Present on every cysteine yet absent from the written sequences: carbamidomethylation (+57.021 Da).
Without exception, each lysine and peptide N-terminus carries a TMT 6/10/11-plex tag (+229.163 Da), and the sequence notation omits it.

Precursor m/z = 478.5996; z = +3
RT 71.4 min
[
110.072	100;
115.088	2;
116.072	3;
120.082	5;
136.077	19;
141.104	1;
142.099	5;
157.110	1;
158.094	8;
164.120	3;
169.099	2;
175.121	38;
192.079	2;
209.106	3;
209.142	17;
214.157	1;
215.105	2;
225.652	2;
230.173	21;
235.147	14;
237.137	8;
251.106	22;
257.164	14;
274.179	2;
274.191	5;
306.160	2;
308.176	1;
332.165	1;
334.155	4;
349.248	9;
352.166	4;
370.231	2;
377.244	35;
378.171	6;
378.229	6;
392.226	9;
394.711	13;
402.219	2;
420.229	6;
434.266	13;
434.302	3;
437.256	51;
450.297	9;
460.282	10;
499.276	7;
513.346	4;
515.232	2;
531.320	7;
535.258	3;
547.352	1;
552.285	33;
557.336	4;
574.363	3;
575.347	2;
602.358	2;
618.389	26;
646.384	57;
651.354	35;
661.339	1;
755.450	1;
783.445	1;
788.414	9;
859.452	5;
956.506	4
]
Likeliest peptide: FTPAHVDYVR (confidence 99%)
Formula: C64[13C]4H101N16[15N]O17
Intensity explained: 85%
Bond coverage: 9 of 9
Protein: Quinolinate synthase (nadA, B8FY93)
Location: 227-236
Taxon: Desulfitobacterium hafniense
Neutral mass: 1432.777 Da
Residues whose order the peaks leave open: none
Annotation: imm H = 110.072; imm F = 120.082; imm Y = 136.077; internal PA-CO = 141.104; y1-H2O+ = 157.110; y1-NH3+ = 158.094; internal PA = 169.099; y1+ = 175.121; internal AH = 209.106; internal HV-CO = 209.142; internal VD = 215.105; whole tag = 230.173; internal HV = 237.137; y2-NH3+ = 257.164; y2+ = 274.191; internal PAH = 306.160; internal AHV = 308.176; a1+ = 349.248; internal HVD = 352.166; b1+ = 377.244; internal VDY = 378.171; b5++ = 392.226; y6++ = 394.711; y3-NH3+ = 420.229; y3+ = 437.256; a2+ = 450.297; b2-H2O+ = 460.282; b7++ = 499.276; internal HVDY = 515.232; y4-NH3+ = 535.258; a3+ = 547.352; y4+ = 552.285; b3-H2O+ = 557.336; b3+ = 575.347; a4+ = 618.389; b4+ = 646.384; y5+ = 651.354; a5+ = 755.450; b5+ = 783.445; y6+ = 788.414; y7+ = 859.452; y8+ = 956.506

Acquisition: This sample is of Desulfitobacterium hafniense DCB-2 origin. Sample details: strain: DCB-2; material: cells; extract: OFF-Gel peptide fraction; fraction: 10. Peptides were generated by digestion with trypsin. How were the spectra acquired? On Orbitrap Fusion Lumos, using HCD.